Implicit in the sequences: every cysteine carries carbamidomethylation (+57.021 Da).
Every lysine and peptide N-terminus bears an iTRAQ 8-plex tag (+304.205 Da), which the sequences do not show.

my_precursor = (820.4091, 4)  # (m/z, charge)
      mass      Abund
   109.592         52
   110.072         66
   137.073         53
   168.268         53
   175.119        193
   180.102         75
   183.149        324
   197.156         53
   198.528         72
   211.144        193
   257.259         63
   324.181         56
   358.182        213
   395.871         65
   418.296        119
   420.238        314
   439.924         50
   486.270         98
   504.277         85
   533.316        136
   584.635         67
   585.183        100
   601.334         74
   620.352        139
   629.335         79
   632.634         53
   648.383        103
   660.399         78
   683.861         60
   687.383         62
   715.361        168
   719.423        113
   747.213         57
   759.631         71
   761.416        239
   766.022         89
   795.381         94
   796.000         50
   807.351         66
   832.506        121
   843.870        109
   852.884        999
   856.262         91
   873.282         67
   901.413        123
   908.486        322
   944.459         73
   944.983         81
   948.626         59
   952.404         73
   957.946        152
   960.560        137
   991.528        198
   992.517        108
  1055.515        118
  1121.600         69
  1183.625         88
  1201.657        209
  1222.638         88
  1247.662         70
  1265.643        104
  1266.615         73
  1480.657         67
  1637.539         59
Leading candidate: DISVLQCHGDCDPLVPLM(ox)FGSLTVER
Probability: 99%
Runners-up: none
Modified residues: oxidation on M18; Error: -0.5 ppm; Explained intensity: 68%; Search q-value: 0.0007; Protein: Acyl-protein thioesterase 1 (Lypla1, P70470)
Labelled peaks:
ion	m/z
y1 +R	175.119
y4 +TVE	504.277
y7 +GSL	761.416
y8 +F	908.486
y9 +M(ox)	1055.515
y11 +PL	1265.643
b1 +D	420.238
b2 +I	533.316
b3 +S	620.352
b4 +V	719.423
b5 +L	832.506
b6 +Q	960.560
b8++ +CH	629.335
b10++ +GD	715.361
b11++ +C	795.381
b12++ +D	852.884
b13++ +P	901.413
b14++ +L	957.946
y4-H2O	486.270
y6-NH3	687.383
y9-CH4SO	991.528
y11-CH4SO	1201.657
y11-H2O	1247.662
b12-H2O++	843.870
internal-PL-CO	183.149
internal-PL	211.144
internal-PLM(ox)	358.182
imm H	110.072
y9-CH4SO 13C	992.517

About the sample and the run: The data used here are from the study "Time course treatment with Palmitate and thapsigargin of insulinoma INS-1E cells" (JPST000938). organism=Rattus rattus. Cleavage enzyme: trypsin. Acquisition details: instrument LTQ Orbitrap Velos, fragmentation HCD.